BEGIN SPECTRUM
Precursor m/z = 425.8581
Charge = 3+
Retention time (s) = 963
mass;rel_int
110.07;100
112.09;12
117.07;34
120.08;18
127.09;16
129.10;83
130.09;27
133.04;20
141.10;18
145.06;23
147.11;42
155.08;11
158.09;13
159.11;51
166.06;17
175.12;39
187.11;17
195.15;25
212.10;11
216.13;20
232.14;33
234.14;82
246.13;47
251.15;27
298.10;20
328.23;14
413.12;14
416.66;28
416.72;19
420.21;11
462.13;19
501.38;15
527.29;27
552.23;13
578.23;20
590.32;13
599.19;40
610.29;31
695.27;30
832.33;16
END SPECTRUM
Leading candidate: GSSVIHC[Carbamidomethyl]DADSK
Confidence in the match: 0.99
Modifications: carbamidomethylation on C7; Elemental formula: C50H82N16O21S; Calculated mass: 1274.5561 Da; Precursor mass error: -2.9 ppm; Intensity explained: 49%; Backbone bonds with an ion: 6 of 11; From protein: C4b-binding protein alpha chain (C4BPA, P04003); Residues: 275-286; Neutral mass: 1274.552 Da
Peak identities: 110.07 [immonium H] | 129.10 [y1-H2O] | 234.14 [y2] | 147.11 [y1] | 117.07 [a2] | 695.27 [y6] | 416.66 [y7++] | 130.09 [y1-NH3] | 145.06 [b2] | 216.13 [y2-H2O] | 133.04 [immonium C(cam)] | 462.13 [internal-C[Carbamidomethyl]DAD] | 832.33 [y7] | 413.12 [internal-HC[Carbamidomethyl]D] | 420.21 [y4]

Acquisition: Species in the dataset: Mycobacterium tuberculosis and Homo sapiens. Conditions of this sample: material: blood plasma; extract: FASP tryptic digest. Enzyme used for proteolysis: trypsin. For these measurements the instrument was Q Exactive and fragmentation was done by HCD.